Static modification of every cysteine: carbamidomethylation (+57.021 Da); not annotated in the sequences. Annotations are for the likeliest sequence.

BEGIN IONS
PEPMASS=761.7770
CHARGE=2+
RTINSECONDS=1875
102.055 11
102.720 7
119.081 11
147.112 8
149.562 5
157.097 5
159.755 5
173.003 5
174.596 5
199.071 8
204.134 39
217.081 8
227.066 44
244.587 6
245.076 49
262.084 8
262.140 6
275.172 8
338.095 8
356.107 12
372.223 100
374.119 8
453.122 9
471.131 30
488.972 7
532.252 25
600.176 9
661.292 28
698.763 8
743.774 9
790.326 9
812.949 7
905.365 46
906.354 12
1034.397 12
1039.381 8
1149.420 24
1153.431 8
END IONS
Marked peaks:
147.112 → y1
204.134 → y2
275.172 → y3
372.223 → y4
532.252 → y5
661.292 → y6
790.326 → y7
905.365 → y8
1034.397 → y9
1149.420 → y10
245.076 → b2
374.119 → b3
227.066 → b2-H2O
356.107 → b3-H2O
471.131 → b4-H2O
600.176 → b5-H2O
102.055 → a1
217.081 → a2
Candidates, best first: {"EDEDEDEECPAGK": "99%"}
Mods: only the fixed ones; Molecular formula: C58H87N15O31S; Calculated mass: 1521.5413 Da; Intensity explained: 76%; Cleavages seen: 11 of 12; Species: Homo sapiens; Neutral mass: 1521.539 Da; Order taken from the database: E1-D2

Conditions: The sample is from Homo sapiens. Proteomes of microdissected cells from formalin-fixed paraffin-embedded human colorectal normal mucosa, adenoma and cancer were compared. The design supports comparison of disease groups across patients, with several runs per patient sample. Protease used: trypsin. The technique used to fragment the peptides was HCD.